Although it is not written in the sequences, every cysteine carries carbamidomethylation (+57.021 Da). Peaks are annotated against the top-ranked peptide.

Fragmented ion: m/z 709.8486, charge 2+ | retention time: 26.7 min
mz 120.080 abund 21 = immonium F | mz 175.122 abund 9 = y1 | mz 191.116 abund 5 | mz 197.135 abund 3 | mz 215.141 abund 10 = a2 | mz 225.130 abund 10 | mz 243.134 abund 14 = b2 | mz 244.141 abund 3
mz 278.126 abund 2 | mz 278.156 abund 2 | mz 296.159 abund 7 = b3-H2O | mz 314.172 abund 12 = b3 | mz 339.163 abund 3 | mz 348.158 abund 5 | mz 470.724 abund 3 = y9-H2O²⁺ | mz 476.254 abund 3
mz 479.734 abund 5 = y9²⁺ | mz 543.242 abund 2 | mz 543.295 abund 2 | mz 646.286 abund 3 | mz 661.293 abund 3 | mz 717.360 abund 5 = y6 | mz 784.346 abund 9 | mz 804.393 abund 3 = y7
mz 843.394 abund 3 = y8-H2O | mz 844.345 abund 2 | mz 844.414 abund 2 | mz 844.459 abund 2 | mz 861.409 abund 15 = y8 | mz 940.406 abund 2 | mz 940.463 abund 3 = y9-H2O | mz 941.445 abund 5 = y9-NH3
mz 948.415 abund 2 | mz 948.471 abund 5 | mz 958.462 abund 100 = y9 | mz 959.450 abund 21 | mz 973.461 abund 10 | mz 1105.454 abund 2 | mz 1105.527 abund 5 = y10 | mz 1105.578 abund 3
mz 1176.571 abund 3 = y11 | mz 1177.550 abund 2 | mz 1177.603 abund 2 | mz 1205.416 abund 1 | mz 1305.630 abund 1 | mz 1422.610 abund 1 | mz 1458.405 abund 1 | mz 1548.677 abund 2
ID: ELAFPGSAQEVDR (prob. 99%)
Modified residues: none
Elemental formula: C61H95N17O22
Error: -0.8 ppm
Intensity explained: 66%
Bonds covered: 7 of 12
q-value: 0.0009
From protein: Provicilin-like (LOC101510367, A0A1S2XYZ0)
Neutral mass: 1417.683 Da

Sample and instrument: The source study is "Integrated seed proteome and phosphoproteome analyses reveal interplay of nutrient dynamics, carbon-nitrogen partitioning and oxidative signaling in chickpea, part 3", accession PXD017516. Origin (species): Cicer arietinum. Recorded for this sample: material: seed; extract: TiO2 phosphopeptide enrichment. Digestion protease: trypsin. Tandem mass spectra were obtained on TripleTOF 6600.